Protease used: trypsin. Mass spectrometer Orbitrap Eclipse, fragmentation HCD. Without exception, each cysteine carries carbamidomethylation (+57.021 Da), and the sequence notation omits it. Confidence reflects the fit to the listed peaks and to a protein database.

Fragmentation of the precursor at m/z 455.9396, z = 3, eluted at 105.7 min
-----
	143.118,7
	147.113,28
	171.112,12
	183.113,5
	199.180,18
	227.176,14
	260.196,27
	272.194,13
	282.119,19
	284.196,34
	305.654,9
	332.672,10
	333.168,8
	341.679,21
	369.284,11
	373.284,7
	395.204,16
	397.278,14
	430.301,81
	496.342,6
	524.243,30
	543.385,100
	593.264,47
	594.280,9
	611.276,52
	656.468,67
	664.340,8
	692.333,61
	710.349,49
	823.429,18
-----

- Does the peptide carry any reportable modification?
  No modifications to list.

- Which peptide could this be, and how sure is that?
  SGHLESVILGLLK, 99%

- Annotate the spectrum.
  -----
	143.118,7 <internal LG-28>
	147.113,28 <y(1)>
	171.112,12 <internal LG>
	183.113,5 <?>
	199.180,18 <internal IL-28>
	227.176,14 <internal IL>
	260.196,27 <y(2)>
	272.194,13 <y(5)^2>
	282.119,19 <b(3)>
	284.196,34 <internal ILG>
	305.654,9 <?>
	332.672,10 <?>
	333.168,8 <?>
	341.679,21 <?>
	369.284,11 <?>
	373.284,7 <y(3)>
	395.204,16 <b(4)>
	397.278,14 <internal ILGL>
	430.301,81 <y(4)>
	496.342,6 <?>
	524.243,30 <b(5)>
	543.385,100 <y(5)>
	593.264,47 <b(6)-18>
	594.280,9 <?>
	611.276,52 <b(6)>
	656.468,67 <y(6)>
	664.340,8 <?>
	692.333,61 <b(7)-18>
	710.349,49 <b(7)>
	823.429,18 <b(8)>
-----